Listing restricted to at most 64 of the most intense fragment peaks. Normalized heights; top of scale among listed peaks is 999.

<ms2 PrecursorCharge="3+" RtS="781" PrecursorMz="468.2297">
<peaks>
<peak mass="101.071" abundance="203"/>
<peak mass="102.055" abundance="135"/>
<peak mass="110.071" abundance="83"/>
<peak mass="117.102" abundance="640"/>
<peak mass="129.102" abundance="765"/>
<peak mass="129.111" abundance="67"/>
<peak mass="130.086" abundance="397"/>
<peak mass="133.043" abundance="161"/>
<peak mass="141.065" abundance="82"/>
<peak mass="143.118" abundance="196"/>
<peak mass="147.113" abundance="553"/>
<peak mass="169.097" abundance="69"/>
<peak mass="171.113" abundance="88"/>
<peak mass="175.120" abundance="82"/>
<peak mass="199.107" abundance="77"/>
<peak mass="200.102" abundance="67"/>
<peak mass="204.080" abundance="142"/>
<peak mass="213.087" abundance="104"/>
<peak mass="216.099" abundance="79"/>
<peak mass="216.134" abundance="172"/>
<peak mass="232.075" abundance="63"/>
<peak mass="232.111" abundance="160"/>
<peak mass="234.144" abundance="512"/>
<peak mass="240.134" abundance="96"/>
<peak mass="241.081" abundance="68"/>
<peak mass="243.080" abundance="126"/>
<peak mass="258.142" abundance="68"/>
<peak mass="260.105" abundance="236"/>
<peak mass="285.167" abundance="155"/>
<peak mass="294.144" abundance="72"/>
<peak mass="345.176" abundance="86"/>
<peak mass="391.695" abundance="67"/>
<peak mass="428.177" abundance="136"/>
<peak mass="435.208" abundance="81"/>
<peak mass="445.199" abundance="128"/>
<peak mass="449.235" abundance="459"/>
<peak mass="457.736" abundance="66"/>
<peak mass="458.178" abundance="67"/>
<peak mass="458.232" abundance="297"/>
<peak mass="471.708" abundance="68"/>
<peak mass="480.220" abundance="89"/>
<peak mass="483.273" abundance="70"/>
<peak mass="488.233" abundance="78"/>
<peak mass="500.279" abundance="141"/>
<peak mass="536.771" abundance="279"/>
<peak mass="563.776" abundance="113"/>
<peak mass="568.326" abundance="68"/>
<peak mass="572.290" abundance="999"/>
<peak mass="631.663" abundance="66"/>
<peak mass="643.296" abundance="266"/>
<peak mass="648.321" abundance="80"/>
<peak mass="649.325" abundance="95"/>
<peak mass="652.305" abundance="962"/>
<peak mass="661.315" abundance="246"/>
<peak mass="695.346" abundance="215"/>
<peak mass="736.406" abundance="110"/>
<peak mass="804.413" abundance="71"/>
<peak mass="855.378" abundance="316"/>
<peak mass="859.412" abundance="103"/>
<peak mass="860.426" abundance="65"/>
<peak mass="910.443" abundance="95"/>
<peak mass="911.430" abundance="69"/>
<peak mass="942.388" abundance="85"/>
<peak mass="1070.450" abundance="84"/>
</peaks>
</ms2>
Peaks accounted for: 147.113 y1, 234.144 y2, 449.235 y4, 661.315 y6, 859.412 y8, 536.771 y10(2+), 572.290 y11(2+), 652.305 y12(2+), 435.208 y12(3+), 260.105 b2, 129.102 y1-H2O, 130.086 y1-NH3, 216.134 y2-H2O, 345.176 y3-NH3, 563.776 y11-NH3(2+), 232.111 a2, 171.113 int(PT-CO), 199.107 int(PT), 204.080 int(C(+57.02)A-CO), 213.087 int(PD), 216.099 int(SQ), 232.075 int(C(+57.02)A), 285.167 int(AGR), 428.177 int(PDSQ), 445.199 int(C(+57.02)AGR), 101.071 immonium Q, 133.043 immonium C(cam)
Peptide call: VC(+57.02)AGRPTPDSQSK
Estimated probability: 99%
Molecular formula: C56H95N19O21S
Monoisotopic mass: 1401.6671 Da
Mass error: +0.1 ppm
Backbone bonds with an ion: 8 of 12
Protein: Synaptojanin-1 (Synj1, Q8CHC4)
Residues: 1211-1223
Protein's organism: Mus musculus
Measured neutral mass: 1401.667 Da
Stretches of unproven order: G4-R5, P6-T7, P8-D9, S10-Q11

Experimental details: Sampled organism(s): Mus musculus. Frozen retinas ground in liquid nitrogen, lysed in SDC buffer, reduced with TCEP, alkylated with chloroacetamide, digested with Lys-C and trypsin, desalted on C18; label-free DDA LC-MS/MS on Q Exactive, MaxQuant/MaxLFQ quantification. Conditions of this sample: material: retina; genotype: wild type; health: healthy; time: postnatal day 38; setting: dark rearing to postnatal day 28, then cyclic light rearing for 9 days; sex: female. Peptides were generated by digestion with trypsin. MS/MS on Q Exactive, fragmentation by HCD.